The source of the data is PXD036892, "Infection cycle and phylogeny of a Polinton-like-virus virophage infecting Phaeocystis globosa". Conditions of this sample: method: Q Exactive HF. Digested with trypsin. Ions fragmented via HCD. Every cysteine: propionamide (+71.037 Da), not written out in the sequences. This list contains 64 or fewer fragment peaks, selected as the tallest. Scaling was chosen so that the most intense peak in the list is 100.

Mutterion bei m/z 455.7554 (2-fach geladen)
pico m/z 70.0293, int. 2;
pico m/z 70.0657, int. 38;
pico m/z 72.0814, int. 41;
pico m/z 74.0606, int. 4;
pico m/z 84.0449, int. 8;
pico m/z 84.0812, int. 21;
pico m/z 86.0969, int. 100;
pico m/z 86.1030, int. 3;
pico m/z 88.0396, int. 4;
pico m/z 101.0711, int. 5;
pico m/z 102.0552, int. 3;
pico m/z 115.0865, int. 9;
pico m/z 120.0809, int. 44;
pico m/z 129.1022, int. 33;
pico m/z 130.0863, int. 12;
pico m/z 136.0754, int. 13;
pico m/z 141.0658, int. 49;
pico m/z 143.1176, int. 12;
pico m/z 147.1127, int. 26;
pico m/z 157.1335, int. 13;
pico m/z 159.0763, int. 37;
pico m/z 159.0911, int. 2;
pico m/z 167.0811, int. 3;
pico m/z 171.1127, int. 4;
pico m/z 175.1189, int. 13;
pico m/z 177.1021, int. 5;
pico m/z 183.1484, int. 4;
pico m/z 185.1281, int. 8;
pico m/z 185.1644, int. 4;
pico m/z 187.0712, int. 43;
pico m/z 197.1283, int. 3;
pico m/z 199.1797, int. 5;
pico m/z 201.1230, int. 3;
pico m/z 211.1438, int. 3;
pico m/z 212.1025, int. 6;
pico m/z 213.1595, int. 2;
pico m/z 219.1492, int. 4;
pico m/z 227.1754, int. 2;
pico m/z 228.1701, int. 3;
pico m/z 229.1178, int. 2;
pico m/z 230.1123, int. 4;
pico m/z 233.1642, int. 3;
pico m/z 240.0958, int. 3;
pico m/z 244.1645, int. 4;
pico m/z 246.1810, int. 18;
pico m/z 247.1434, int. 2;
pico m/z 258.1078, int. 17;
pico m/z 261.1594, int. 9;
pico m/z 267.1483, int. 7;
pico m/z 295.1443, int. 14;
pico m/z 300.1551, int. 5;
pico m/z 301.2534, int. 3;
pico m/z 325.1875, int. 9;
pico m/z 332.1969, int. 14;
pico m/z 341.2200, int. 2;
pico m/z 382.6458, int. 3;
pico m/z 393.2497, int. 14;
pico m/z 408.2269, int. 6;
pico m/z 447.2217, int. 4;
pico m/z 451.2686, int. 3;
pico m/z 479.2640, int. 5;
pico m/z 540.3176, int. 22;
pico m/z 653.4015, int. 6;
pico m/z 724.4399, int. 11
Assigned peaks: [(72.0814, "V immonium"), (84.0812, "K-NH3 immonium"), (86.0969, "L/I immonium"), (88.0396, "D immonium"), (120.0809, "F immonium"), (129.1022, "y1-H2O+"), (130.0863, "y1-NH3+"), (147.1127, "y1+"), (157.1335, "internal AL-CO"), (159.0763, "a2+"), (185.1281, "internal AL"), (187.0712, "b2+"), (219.1492, "internal FV-CO"), (228.1701, "y2-H2O+"), (230.1123, "a3+"), (233.1642, "internal LF-CO"), (240.0958, "b3-H2O+"), (246.1810, "y2+"), (247.1434, "internal FV"), (258.1078, "b3+"), (261.1594, "internal LF"), (267.1483, "internal FF-CO"), (295.1443, "internal FF"), (300.1551, "internal DAL"), (332.1969, "internal ALF"), (393.2497, "y3+"), (408.2269, "internal LFF"), (447.2217, "internal DALF"), (479.2640, "internal ALFF"), (540.3176, "y4+"), (653.4015, "y5+"), (724.4399, "y6+")]
Call: ADALFFVK (0.99)
Mods: none | Chemical formula: C45H67N9O11 | Mass error: +0.3 ppm | Cleavages seen: 6 of 7 | Protein: Cyclic nucleotide-binding domain-containing protein (PANT1444_LOCUS20188, A0A7S0I3S2) | Protein positions: 14-21 | Neutral mass: 909.496 Da | Order taken from the database: A1-D2